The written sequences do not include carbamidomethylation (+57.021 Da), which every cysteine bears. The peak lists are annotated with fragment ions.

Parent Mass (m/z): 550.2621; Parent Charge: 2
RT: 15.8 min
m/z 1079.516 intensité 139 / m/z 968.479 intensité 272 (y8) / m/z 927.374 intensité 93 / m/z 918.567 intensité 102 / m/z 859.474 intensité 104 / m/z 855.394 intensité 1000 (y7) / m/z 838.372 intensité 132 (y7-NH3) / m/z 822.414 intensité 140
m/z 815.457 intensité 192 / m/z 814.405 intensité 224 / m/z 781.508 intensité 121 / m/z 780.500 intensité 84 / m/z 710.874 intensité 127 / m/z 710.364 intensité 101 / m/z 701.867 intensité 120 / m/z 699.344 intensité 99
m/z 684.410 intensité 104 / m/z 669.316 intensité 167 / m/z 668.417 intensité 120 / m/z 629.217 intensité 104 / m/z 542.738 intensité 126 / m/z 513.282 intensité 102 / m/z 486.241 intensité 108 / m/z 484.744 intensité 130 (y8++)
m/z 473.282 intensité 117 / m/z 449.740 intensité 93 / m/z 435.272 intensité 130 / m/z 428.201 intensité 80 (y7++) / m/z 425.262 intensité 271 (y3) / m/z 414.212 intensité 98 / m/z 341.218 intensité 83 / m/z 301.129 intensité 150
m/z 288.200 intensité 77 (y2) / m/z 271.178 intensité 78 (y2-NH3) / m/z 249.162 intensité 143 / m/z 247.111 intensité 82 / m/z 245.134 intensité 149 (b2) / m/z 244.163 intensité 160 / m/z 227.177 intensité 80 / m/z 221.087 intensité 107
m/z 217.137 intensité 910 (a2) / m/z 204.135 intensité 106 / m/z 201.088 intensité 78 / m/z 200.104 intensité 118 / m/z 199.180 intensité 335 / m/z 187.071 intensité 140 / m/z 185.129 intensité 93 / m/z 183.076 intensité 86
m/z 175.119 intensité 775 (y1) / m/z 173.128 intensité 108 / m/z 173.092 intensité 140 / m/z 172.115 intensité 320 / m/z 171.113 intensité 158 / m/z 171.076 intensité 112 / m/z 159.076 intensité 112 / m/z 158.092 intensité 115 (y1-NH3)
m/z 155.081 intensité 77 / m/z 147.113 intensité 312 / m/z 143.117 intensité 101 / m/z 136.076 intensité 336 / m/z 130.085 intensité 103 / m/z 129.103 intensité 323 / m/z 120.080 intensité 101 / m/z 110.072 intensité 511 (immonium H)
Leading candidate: MLGEEDHLR
ID confidence: high, 99%
Modifications: none | Theoretical neutral mass: 1098.5128 Da | Precursor error: -2.9 ppm | Bond coverage: 5 of 8 | Protein match: Serpin B8 (SERPINB8, Q5BIR5) | Location: 18-26 | Species: Bos taurus | Observed mass: 1098.510 Da | Order taken from the database: G3-D6

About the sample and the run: The sample comes from Bos taurus. The sample: strain: Holstein; material: rumen epithelium. Digestion enzyme: trypsin. Spectra from Q Exactive HF, fragmentation method HCD.